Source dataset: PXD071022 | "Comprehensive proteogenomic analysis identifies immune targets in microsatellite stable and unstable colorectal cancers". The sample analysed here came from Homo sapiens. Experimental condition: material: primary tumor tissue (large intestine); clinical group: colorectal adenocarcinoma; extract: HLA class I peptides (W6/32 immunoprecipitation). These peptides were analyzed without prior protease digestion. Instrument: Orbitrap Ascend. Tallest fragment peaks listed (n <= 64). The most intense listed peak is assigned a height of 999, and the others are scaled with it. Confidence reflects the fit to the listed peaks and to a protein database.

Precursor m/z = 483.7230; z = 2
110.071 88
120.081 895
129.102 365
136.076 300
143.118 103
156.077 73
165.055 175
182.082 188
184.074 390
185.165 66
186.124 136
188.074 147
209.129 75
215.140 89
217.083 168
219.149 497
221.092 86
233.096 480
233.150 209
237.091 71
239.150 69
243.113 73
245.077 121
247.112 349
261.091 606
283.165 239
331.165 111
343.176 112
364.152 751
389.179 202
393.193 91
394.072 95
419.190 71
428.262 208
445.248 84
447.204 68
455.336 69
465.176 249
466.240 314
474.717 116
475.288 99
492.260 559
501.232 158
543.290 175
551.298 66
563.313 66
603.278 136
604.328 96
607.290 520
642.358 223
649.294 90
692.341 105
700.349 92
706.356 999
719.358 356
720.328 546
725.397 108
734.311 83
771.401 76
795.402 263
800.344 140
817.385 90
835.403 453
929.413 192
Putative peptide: MEVDVRAM[Oxidation]
Match confidence: almost certain, 99%
Intensity explained: 33%
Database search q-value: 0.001
From protein: Sphingosine-1-phosphate lyase 1 (SGPL1, O95470)
Location: 265-272
Observed mass: 965.431 Da
Residues whose order the peaks leave open: A7-M8
Peak assignments:
m/z 237.09: y2
m/z 393.19: y3
m/z 492.26: y4
m/z 607.29: y5
m/z 706.36: y6
m/z 835.40: y7
m/z 261.09: b2
m/z 428.26: y4-64
m/z 543.29: y5-64
m/z 642.36: y6-64
m/z 771.40: y7-64
m/z 817.39: y7-18
m/z 233.10: a2
m/z 474.72: prec-18^2